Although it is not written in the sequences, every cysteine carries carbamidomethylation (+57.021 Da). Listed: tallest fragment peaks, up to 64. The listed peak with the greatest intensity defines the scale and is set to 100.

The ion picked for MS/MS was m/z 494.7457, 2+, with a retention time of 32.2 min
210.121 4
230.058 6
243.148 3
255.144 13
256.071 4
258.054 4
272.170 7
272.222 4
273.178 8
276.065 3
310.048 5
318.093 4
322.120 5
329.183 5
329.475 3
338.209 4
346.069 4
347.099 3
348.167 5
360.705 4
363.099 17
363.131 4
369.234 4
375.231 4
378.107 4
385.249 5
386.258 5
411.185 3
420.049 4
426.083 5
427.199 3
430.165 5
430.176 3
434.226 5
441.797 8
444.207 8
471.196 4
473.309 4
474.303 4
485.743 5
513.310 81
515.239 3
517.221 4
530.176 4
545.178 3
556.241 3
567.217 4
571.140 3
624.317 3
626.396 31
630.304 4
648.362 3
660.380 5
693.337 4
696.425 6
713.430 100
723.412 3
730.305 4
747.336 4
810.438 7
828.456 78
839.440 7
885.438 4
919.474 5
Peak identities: y2+ +PR (272.170), y3+ +I (385.249), y4+ +Q (513.310), y5+ +L (626.396), y6+ +S (713.430), y7+ +D (828.456), b2+ +CD (276.065), b3+ +S (363.099), y2-NH3+ (255.144), y7-H2O+ (810.438), b2-H2O+ (258.054), precursor-H2O++ (485.743), internal SLQ (329.183), internal DSLQ (444.207)
Candidates:
- CDSLQIPR (almost certain)
Formula: C40H69N13O14S | Monoisotopic mass: 987.4808 Da | Error: -4.0 ppm | Explained intensity: 63% | Bonds covered: 6 of 7 | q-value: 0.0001 | Measured neutral mass: 987.477 Da

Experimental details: Peptides were produced with trypsin as the protease. For these measurements the instrument was timsTOF Pro.